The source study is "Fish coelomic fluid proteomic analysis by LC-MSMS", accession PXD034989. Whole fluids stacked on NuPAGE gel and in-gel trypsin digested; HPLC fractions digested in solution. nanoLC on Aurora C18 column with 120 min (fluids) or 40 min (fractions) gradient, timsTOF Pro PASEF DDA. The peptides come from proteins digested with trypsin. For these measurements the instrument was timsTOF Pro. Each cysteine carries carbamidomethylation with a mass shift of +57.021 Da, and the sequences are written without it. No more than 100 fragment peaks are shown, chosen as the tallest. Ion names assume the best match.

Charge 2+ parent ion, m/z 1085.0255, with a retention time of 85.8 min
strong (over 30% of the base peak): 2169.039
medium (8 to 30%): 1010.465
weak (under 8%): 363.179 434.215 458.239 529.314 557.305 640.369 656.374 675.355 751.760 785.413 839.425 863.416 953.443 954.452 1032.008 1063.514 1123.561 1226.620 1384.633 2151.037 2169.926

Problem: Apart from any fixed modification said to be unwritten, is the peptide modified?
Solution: No, there is none to report.

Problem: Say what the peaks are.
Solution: 363.179 y3; 434.215 y4; 675.355 y6; 953.443 y8; 1010.465 y9; 1123.561 y10; 1384.633 y12; 863.416 y15++; 557.305 b5; 656.374 b6; 785.413 b7; 2169.039 precursor; 458.239 int GTWL

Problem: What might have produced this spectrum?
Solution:
#1 VGTWLVECTIGDYQLAGMR: secure

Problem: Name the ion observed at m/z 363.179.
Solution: The identity of the m/z 363.179 peak is y3: the last 3 residues (GMR), charge 1+.

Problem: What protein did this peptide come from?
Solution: Coagulation factor VIII-like (f8, A0A8C9ZK44, Sander lucioperca), residues 1320 to 1338.

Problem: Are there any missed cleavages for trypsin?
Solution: No missed sites.

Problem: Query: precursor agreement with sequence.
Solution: Referenced to the computed m/z of 1085.0270, the error is -1.4 ppm.